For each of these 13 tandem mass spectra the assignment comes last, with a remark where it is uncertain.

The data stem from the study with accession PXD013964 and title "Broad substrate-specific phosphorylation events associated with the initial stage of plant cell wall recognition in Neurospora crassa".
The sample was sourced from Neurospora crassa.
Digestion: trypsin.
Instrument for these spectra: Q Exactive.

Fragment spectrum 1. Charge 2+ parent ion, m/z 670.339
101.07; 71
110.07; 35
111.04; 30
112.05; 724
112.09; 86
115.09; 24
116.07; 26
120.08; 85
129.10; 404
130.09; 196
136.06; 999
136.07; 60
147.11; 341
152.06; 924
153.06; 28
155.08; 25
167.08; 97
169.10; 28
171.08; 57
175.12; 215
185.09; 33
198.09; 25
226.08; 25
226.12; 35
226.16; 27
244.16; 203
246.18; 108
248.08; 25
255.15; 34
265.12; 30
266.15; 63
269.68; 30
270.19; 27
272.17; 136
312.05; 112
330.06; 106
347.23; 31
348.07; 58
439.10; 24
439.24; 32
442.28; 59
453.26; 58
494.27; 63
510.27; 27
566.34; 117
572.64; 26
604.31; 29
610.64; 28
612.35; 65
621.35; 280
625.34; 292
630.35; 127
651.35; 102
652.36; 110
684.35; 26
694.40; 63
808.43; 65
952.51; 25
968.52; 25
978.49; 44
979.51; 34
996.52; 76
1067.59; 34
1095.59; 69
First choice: RLNS[+79.9663]LQNSTVK - firm
Cleavages seen: 4 of 10
Interpreted peaks:
129.10	y(1)-H2O
147.11	y(1)
621.35	p-H3PO4^2
130.09	y(1)-NH3
566.34	b(5)-H3PO4
246.18	y(2)
112.09	Imm-R-NH3
996.52	b(9)-H3PO4
101.07	Imm-Q
1095.59	b(10)-H3PO4
808.43	b(7)-H3PO4
694.40	b(6)-H3PO4
453.26	b(4)-H3PO4
347.23	y(3)
270.19	b(2)

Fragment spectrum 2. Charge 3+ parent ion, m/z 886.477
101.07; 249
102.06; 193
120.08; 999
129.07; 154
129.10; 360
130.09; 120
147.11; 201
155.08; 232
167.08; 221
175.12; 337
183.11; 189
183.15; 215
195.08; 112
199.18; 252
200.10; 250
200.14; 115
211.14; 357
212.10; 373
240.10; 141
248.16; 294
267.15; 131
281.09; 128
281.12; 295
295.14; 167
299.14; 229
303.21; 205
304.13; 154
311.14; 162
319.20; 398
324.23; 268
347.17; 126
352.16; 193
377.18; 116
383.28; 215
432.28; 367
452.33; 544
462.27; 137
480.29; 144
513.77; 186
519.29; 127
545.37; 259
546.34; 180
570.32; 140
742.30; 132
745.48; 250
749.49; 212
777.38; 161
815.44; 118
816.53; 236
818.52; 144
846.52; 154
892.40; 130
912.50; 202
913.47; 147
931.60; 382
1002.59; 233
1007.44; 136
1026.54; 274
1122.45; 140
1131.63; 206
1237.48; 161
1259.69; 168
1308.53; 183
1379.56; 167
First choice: IS[+79.9663]PSIKPLLPGGSAGAEDAASILLATK - good
Cleavages seen: 11 of 26
Interpreted peaks:
452.33	IKPL internal
319.20	y(3)
931.60	b(9)-H3PO4
212.10	PGG internal
432.28	y(4)
129.10	y(1)-H2O
248.16	y(2)
324.23	PLL internal
545.37	y(5)
200.10	AGA internal
745.48	y(7)
816.53	y(8)
1002.59	y(10)
299.14	PGGS internal
1131.63	y(11)
147.11	y(1)
102.06	Imm-E
183.11	b(2)-H3PO4
1259.69	y(13)
818.52	b(8)-H3PO4
480.29	b(5)-H3PO4
281.09	b(2)
130.09	y(1)-NH3

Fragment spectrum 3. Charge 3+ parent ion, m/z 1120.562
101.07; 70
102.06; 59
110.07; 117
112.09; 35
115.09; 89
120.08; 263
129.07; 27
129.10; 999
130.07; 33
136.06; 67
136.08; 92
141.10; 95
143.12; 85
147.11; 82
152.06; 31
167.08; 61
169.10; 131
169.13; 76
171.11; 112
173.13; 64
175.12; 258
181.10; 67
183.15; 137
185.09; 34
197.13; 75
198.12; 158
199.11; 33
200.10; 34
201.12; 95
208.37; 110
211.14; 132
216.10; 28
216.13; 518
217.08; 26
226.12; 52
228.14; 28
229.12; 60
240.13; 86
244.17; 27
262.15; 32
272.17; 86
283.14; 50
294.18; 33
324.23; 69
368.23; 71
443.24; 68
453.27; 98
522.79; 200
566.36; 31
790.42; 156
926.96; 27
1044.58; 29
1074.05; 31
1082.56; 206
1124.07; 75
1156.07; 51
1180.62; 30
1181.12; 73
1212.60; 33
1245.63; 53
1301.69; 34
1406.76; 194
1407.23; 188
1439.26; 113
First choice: GLSKPLLELM[+15.9949]PTLGTDAFTFS[+79.9663]PIRESTVSR - fair; else GLSKPLLELM[+15.9949]PTLGTDAFT[+79.9663]FSPIRESTVSR - speculative
These differ only in where the modification sits.
Interpreted peaks, taking the likeliest candidate:
120.08	Imm-F
175.12	y(1)
1082.56	y(20)-H3PO4^2
522.79	y(9)^2
790.42	y(14)-H3PO4^2
171.11	b(2)
453.27	PLLE internal
240.13	b(3)-H2O
143.12	a(2)
368.23	b(4)-H2O
324.23	PLL internal
102.06	Imm-E
1156.07	y(21)-H3PO4^2
112.09	Imm-R-NH3
262.15	y(2)
566.36	PLLEL internal
1044.58	y(9)
926.96	y(17)-H3PO4^2

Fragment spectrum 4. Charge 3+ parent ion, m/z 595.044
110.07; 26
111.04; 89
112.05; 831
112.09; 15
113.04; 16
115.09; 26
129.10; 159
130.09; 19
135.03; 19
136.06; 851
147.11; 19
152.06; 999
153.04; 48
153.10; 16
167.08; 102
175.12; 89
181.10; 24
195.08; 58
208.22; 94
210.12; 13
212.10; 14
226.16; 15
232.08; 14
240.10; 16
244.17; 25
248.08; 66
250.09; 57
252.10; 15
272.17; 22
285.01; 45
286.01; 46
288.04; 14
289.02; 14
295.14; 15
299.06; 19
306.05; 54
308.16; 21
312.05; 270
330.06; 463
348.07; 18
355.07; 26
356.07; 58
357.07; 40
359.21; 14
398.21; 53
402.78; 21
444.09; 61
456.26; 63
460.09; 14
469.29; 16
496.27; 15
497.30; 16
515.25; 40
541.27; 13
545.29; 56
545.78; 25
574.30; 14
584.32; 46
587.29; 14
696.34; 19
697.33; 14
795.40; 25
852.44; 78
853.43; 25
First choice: KPKPLTIKGVFQSLVK - tentative
Interpreted peaks:
129.10	y(1)-H2O
147.11	y(1)
130.09	y(1)-NH3
226.16	b(2)

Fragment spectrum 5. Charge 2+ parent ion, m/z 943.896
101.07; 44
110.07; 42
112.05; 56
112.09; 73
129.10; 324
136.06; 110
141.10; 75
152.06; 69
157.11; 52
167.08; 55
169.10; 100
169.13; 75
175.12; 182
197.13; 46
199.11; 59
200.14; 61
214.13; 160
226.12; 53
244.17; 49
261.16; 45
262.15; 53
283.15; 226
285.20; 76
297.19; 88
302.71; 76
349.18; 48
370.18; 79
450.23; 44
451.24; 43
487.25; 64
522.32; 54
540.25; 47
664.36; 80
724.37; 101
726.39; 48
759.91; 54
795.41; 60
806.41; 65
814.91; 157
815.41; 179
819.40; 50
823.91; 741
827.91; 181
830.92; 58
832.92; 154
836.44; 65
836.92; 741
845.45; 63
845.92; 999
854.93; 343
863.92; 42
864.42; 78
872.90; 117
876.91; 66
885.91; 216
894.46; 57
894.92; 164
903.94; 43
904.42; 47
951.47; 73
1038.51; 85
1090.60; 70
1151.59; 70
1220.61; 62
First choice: RGS[+79.9663]STS[+79.9663]LSSAETLTSSR - tentative; else RGSS[+79.9663]TS[+79.9663]LSSAETLTSSR - speculative; else RGS[+79.9663]ST[+79.9663]SLSSAETLTSSR - speculative; else RGSST[+79.9663]S[+79.9663]LSSAETLTSSR - speculative
These differ only in where the modification sits.
Interpreted peaks, taking the likeliest candidate:
283.15	b(3)-H3PO4
175.12	y(1)
894.92	p-H3PO4^2
214.13	b(2)
1038.51	y(10)
664.36	y(6)
370.18	b(4)-H3PO4
951.47	y(9)
112.09	Imm-R-NH3
1151.59	y(11)
1220.61	y(12)-H3PO4
262.15	y(2)
157.11	y(1)-H2O
349.18	y(3)
450.23	y(4)

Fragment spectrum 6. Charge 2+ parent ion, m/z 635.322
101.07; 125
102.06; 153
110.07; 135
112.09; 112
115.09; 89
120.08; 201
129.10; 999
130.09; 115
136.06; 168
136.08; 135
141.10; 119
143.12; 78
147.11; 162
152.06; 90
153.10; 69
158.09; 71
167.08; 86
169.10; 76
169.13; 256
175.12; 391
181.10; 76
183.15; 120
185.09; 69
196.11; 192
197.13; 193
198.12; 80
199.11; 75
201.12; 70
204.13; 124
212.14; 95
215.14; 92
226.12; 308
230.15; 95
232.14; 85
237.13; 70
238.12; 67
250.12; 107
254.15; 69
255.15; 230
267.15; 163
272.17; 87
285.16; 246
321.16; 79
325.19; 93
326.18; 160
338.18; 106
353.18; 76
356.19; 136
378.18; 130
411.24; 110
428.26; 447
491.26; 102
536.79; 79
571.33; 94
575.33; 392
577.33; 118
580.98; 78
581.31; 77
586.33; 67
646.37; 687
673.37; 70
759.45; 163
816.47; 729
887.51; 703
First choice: SS[+79.9663]KAGLAFPVGR - fair; else S[+79.9663]SKAGLAFPVGR - speculative
These differ only in where the modification sits.
Interpreted peaks, taking the likeliest candidate:
816.47	y(8)
887.51	y(9)
646.37	y(6)
428.26	y(4)
575.33	y(5)
175.12	y(1)
169.13	PV-CO internal
285.16	b(3)-H3PO4
120.08	Imm-F
197.13	PV internal
759.45	y(7)
356.19	b(4)-H3PO4
112.09	Imm-R-NH3
411.24	y(4)-NH3
232.14	y(2)
158.09	y(1)-NH3
254.15	PVG internal
586.33	p-H3PO4^2

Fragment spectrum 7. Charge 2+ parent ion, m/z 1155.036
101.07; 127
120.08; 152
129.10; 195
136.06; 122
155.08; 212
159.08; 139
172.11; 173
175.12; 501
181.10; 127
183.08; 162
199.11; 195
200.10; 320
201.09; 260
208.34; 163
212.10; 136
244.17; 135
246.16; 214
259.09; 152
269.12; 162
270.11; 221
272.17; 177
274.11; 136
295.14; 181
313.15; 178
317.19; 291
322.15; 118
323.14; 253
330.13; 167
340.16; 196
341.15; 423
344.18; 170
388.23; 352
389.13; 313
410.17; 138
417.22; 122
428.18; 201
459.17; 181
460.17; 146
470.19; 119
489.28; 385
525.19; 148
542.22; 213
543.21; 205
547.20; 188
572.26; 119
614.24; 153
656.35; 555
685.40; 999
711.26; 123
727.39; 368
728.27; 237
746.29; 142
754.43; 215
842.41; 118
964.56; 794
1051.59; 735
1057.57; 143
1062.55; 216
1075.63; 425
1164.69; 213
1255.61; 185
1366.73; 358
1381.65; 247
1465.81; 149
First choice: QASASDADVSDISPLS[+79.9663]PVTAAAR - firm
Cleavages seen: 9 of 22
Interpreted peaks:
685.40	y(7)
964.56	y(10)-H3PO4
1051.59	y(11)-H3PO4
175.12	y(1)
341.15	b(4)-NH3
489.28	y(5)
1366.73	y(14)-H3PO4
388.23	y(4)
200.10	b(2)
389.13	SDAD internal
317.19	y(3)
728.27	b(8)-H2O
270.11	b(3)-NH3
1062.55	y(10)
754.43	y(8)-H3PO4
246.16	y(2)
542.22	b(6)-H2O
1164.69	y(12)-H3PO4
543.21	b(6)-NH3
428.18	b(5)-NH3
340.16	b(4)-H2O
172.11	a(2)
183.08	b(2)-NH3
269.12	b(3)-H2O
614.24	b(7)-NH3
1465.81	y(15)-H3PO4
746.29	b(8)
159.08	AS internal
274.11	ASD internal
101.07	a(1)

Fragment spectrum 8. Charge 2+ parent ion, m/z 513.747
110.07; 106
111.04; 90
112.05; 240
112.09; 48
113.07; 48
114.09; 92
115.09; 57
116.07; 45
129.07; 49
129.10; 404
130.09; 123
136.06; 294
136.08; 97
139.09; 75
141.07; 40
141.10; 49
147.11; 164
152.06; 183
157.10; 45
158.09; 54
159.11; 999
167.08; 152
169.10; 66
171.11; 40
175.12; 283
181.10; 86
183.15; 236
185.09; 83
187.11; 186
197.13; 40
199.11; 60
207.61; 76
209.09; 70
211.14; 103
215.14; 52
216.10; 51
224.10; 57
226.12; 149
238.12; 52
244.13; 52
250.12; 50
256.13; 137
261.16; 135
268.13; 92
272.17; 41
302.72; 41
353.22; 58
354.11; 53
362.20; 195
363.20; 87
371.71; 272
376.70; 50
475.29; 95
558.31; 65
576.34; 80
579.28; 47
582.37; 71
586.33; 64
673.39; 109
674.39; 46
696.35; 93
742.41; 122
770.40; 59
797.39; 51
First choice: SVS[+79.9663]PTLTNK - firm
Cleavages seen: 7 of 8
Interpreted peaks:
159.11	a(2)
129.10	y(1)-H2O
371.71	y(7)-H3PO4^2
362.20	y(3)
187.11	b(2)
147.11	y(1)
256.13	b(3)-H3PO4
261.16	y(2)
130.09	y(1)-NH3
742.41	y(7)-H3PO4
673.39	y(6)
475.29	y(4)
576.34	y(5)
169.10	b(2)-H2O
354.11	b(3)
244.13	y(2)-NH3

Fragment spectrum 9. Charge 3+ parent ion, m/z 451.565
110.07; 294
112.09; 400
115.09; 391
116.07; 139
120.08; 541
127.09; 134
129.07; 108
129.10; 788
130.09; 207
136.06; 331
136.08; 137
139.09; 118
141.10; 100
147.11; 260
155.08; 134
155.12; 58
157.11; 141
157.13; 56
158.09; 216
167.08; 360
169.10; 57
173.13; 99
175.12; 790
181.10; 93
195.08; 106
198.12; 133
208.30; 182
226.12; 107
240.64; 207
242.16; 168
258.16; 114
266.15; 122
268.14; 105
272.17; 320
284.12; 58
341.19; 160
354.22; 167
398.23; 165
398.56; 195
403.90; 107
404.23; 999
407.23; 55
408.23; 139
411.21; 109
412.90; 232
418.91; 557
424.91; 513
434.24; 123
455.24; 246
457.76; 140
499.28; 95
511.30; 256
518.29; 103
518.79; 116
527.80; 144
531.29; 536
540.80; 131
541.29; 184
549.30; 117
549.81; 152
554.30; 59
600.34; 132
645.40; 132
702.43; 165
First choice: RTT[+79.9663]VGARPSTAR - firm
Cleavages seen: 6 of 11
Interpreted peaks:
175.12	y(1)
418.91	p-H3PO4^3
531.29	y(5)
112.09	Imm-R-NH3
158.09	y(1)-NH3
341.19	b(3)-H3PO4
549.81	y(11)-H3PO4^2
157.11	y(1)-H2O
457.76	y(9)^2
408.23	y(8)^2
540.80	b(11)-H3PO4^2
434.24	y(4)
266.15	y(5)^2
258.16	b(2)
499.28	y(10)-H3PO4^2

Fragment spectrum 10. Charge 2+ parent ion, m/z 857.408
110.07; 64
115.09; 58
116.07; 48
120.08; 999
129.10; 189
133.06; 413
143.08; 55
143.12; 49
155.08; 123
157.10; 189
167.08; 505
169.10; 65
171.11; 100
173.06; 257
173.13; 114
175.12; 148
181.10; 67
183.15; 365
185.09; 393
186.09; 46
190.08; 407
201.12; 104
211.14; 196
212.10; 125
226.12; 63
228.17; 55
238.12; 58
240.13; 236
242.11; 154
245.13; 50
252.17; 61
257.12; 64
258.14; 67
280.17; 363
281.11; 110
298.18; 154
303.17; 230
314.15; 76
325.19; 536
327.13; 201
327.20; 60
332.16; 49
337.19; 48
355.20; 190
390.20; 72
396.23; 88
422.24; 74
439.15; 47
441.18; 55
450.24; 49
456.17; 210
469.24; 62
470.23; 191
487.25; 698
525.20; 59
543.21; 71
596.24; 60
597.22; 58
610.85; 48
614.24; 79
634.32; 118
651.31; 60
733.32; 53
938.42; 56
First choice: AAPINPNDESAFPSLGN - firm
Cleavages seen: 8 of 16
Interpreted peaks:
120.08	Imm-F
487.25	y(5)
325.19	PIN internal
133.06	y(1)
190.08	y(2)
280.17	PSL-H2O internal
173.06	y(2)-NH3
240.13	b(3)
303.17	y(3)
456.17	PNDE internal
327.13	PND internal
470.23	y(5)-NH3
355.20	PSLG internal
298.18	PSL internal
634.32	y(6)
396.23	APIN internal
614.24	PNDESA internal
314.15	FPS-H2O internal
422.24	PINP internal
390.20	y(4)
543.21	PNDES internal
258.14	SLG internal
469.24	y(5)-H2O
651.31	PINPND internal
115.09	a(2)
143.08	b(2)
441.18	NPND internal
450.24	b(5)-NH3
332.16	FPS internal

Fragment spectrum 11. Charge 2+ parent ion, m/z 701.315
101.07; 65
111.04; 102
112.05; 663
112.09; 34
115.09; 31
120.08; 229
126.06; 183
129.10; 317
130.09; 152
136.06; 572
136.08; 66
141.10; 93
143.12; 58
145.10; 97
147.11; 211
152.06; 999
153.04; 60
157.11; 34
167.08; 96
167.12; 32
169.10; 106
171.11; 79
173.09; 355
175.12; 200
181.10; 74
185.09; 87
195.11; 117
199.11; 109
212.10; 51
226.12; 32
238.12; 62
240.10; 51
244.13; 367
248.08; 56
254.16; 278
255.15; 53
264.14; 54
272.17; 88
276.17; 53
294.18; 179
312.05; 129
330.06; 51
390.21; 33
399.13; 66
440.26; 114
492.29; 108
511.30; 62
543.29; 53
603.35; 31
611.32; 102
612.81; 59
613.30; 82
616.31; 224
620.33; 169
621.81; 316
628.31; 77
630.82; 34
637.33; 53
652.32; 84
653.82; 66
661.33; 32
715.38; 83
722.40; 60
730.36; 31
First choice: RPS[+79.9663]SM[+15.9949]PGTPTFK - tentative; else RPSSM[+15.9949]PGT[+79.9663]PTFK - speculative; else RPSS[+79.9663]M[+15.9949]PGTPTFK - speculative
These differ only in where the modification sits.
Interpreted peaks, taking the likeliest candidate:
129.10	y(1)-H2O
254.16	b(2)
120.08	Imm-F
147.11	y(1)
294.18	y(2)
130.09	y(1)-NH3
492.29	y(4)
652.32	p-H3PO4^2
276.17	y(2)-H2O
112.09	Imm-R-NH3
730.36	y(7)-NH3

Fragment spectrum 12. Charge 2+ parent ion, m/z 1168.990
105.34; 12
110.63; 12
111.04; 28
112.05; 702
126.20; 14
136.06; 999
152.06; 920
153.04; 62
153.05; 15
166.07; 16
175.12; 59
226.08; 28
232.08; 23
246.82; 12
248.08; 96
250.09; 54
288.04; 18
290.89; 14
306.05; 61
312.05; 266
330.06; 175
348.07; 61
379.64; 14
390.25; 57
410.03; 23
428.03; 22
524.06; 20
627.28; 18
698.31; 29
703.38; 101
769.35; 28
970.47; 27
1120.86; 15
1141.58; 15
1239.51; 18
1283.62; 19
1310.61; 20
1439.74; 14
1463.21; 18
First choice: AS[+79.9663]STTGSAAAAAAGGGPTS[+79.9663]PSESKR - speculative; else ASS[+79.9663]TTGSAAAAAAGGGPTS[+79.9663]PSESKR - speculative; else ASST[+79.9663]TGSAAAAAAGGGPTS[+79.9663]PSESKR - speculative; else ASSTTGS[+79.9663]AAAAAAGGGPTS[+79.9663]PSESKR - speculative
These differ only in where the modification sits.
Interpreted peaks, taking the likeliest candidate:
703.38	y(6)
175.12	y(1)
390.25	y(3)
1283.62	y(14)-H3PO4
1239.51	y(12)
1141.58	y(12)-H3PO4

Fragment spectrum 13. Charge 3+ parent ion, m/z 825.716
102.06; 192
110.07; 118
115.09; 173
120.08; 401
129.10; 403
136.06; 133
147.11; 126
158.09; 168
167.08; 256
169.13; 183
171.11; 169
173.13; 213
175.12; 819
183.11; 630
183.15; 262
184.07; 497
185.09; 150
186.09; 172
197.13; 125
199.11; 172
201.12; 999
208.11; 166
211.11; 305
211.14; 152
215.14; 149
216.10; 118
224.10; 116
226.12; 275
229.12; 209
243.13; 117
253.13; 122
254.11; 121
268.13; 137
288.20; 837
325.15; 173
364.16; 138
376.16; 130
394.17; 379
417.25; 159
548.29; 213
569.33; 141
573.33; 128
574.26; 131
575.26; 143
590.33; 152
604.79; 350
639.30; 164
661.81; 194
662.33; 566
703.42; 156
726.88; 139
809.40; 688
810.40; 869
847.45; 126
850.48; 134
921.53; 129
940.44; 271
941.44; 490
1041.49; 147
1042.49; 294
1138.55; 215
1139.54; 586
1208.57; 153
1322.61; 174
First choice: SPSPSSSSSSPQLS[+79.9663]SAAFLSSQLR - speculative; else SPSPSSSSSSPQLSS[+79.9663]AAFLSSQLR - speculative; else SPS[+79.9663]PSSSSSSPQLSSAAFLSSQLR - speculative; else S[+79.9663]PSPSSSSSSPQLSSAAFLSSQLR - speculative
These differ only in where the modification sits.
Interpreted peaks, taking the likeliest candidate:
288.20	y(2)
175.12	y(1)
120.08	Imm-F
167.08	b(2)-H2O
158.09	y(1)-NH3
703.42	y(6)
590.33	y(5)
185.09	b(2)
850.48	y(7)
921.53	y(8)
254.11	b(3)-H2O